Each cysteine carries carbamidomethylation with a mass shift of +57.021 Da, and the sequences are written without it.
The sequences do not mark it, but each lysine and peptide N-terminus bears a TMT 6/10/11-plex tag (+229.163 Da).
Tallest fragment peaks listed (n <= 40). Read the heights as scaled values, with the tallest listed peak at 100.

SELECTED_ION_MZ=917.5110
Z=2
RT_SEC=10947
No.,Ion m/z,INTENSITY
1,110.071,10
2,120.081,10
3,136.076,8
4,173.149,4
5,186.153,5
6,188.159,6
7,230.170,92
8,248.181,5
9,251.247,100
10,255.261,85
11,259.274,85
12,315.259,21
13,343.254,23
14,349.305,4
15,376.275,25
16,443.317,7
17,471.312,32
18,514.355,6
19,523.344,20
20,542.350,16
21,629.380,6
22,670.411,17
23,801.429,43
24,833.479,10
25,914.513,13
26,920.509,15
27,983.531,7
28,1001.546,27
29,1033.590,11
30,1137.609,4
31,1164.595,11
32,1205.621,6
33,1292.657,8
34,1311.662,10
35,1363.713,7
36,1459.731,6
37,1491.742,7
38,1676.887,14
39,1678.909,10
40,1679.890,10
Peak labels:
  376.275 y1 +K
  523.344 y2 +F
  670.411 y3 +F
  833.479 y4 +Y
  920.509 y5 +S
  1033.590 y6 +L
  1292.657 y9 +SGD
  1363.713 y10 +A
  343.254 b1 +L
  471.312 b2 +Q
  542.350 b3 +A
  629.380 b4 +S
  801.429 b6 +GD
  914.513 b7 +L
  1001.546 b8 +S
  1164.595 b9 +Y
  1311.662 b10 +F
  983.531 b8-18
  315.259 a1
  443.317 a2
  514.355 a3
  120.081 Imm-F
  136.076 Imm-Y
  230.170 tag ion
Candidate: LQASGDLSYFFK
Match confidence: 0.99
Close rivals: none
Molecular formula: C81[13C]8H134N16[15N]2O23
Mass error: -0.2 ppm
Backbone bonds with an ion: 10 of 11
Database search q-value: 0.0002
Protein's organism: Mytilus galloprovincialis
Order not shown by the fragments: G5-D6

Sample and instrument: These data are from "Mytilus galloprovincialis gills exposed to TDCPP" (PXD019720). Species sampled: Mytilus galloprovincialis. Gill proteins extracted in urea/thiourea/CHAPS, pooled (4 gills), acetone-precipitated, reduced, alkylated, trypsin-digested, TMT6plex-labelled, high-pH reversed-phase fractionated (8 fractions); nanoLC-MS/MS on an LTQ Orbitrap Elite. Conditions of this sample: run type: fraction series; material: gills; mixed conditions: control, solvent control (acetone) and TDCPP 10 µg/L at 7 and 28 days; extract: high pH reversed-phase peptide fraction; fraction: fraction 7. The proteins were cleaved with trypsin. The instrument in this experiment was LTQ Orbitrap Elite.